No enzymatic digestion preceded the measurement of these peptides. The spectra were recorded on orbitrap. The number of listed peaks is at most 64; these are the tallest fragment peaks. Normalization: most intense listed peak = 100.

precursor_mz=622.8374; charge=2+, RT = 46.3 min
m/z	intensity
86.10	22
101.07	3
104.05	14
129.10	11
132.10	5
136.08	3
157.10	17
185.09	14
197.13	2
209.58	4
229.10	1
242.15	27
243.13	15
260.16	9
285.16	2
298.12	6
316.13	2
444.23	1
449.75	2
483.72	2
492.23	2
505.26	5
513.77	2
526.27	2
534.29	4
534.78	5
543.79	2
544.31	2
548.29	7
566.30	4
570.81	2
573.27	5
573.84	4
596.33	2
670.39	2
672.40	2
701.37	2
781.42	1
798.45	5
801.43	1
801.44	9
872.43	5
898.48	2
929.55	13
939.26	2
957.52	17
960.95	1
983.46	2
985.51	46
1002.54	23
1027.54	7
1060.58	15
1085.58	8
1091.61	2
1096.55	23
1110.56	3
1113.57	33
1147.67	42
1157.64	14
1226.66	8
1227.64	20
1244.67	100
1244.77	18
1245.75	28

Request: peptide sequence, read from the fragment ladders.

Taking the precursor at m/z 622.8374 with its charge of 2+, we get a neutral mass of 1243.660 Da.

Start at 19.018 (water plus a proton) and follow the y series from the C-terminus:
y1 132.10: +113.08 = L/I
y2 260.16: +128.06 = Q
y(n) 544.31: +284.15 = a mass that would fit Q + R
y(n) 672.40: +128.09 = K
y(n) 801.44: +129.04 = E
y(n) 1060.58: +259.14 = a mass that would fit K + M
y(n) 1157.64: +97.06 = P
What is left from the last y ion to MH+: 87.03 = S

In the b series, reading runs from the N-terminus and begins at a proton (1.007):
b2 185.09: +184.08 = a mass that would fit P + S
b3 316.13: +131.04 = M
b4 444.23: +128.10 = K
b5 573.27: +129.04 = E
b6 701.37: +128.10 = K
b8 872.43: +171.06 = a mass that would fit G + N
b9 985.51: +113.08 = L/I
b10 1113.57: +128.06 = Q
Difference between MH+ less water and the last b ion: 113.09 = L/I

So far the sequence reads SPMKEK<171.06>LQL, with masses in place of the unread parts. L stands for leucine or isoleucine, which have the same mass.

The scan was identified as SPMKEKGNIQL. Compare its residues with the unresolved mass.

The gap of 171.06 is GN, calculated 171.064.
Peptide mass: 1243.659 Da (calculated).

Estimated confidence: very strong, 99%
Labelled peaks: [(132.10, "y1 +L"), (260.16, "y2 +Q"), (544.31, "y5 +GNI"), (672.40, "y6 +K"), (801.44, "y7 +E"), (1060.58, "y9 +MK"), (1157.64, "y10 +P"), (185.09, "b2 +SP"), (316.13, "b3 +M"), (444.23, "b4 +K"), (573.27, "b5 +E"), (701.37, "b6 +K"), (872.43, "b8 +GN"), (985.51, "b9 +I"), (1113.57, "b10 +Q"), (242.15, "y2-H2O"), (243.13, "y2-NH3"), (570.81, "y10-NH3++"), (298.12, "b3-H2O"), (1096.55, "b10-NH3"), (548.29, "b10-H2O++"), (157.10, "a2"), (957.52, "a9"), (1085.58, "a10"), (1244.67, "precursor"), (229.10, "internal PM"), (285.16, "internal GNI"), (86.10, "immonium L/I"), (101.07, "immonium Q"), (104.05, "immonium M")]